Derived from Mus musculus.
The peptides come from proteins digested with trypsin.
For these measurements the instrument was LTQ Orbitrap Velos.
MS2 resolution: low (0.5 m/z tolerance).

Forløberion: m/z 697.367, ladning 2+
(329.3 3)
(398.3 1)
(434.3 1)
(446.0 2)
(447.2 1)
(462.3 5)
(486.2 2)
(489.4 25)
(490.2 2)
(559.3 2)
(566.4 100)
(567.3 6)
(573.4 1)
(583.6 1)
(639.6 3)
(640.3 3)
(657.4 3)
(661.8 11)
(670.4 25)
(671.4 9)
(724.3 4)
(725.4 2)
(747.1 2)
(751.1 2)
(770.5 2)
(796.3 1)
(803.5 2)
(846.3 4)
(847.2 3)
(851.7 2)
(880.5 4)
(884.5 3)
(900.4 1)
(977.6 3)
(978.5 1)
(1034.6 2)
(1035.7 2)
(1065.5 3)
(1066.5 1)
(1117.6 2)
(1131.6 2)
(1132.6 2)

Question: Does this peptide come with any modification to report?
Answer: No, there is none to report.

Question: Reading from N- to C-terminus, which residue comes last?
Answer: Arginine (R)

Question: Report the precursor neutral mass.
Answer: It is 1392.719 Da, since (m/z − 1.00728) × 2 gives that value.

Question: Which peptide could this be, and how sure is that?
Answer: DFPGPPLPPFPGR
How sure: firm
Alternative assignments: none

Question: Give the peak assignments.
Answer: y3 = 329.3; y9^2 = 489.4; y11^2 = 566.4; y6 = 670.4; y6 iso1 = 671.4; b7 = 724.3; b7 iso1 = 725.4; y8 = 880.5; y9 = 977.6; y9 iso1 = 978.5; b10 = 1065.5; b10 iso1 = 1066.5

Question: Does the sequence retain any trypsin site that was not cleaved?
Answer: Missed cleavages: none.

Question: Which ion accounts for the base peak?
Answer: Identity of m/z 566.4: y11^2 - the last 11 residues (PGPPLPPFPGR), charge 2+.

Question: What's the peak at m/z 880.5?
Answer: The peak at m/z 880.5 is assigned to y8, which represents the last 8 residues (PLPPFPGR), charge 1+.

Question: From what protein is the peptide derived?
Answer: Melanoma inhibitory activity protein 2 (Mia2, Q91ZV0), residues 1332 to 1344.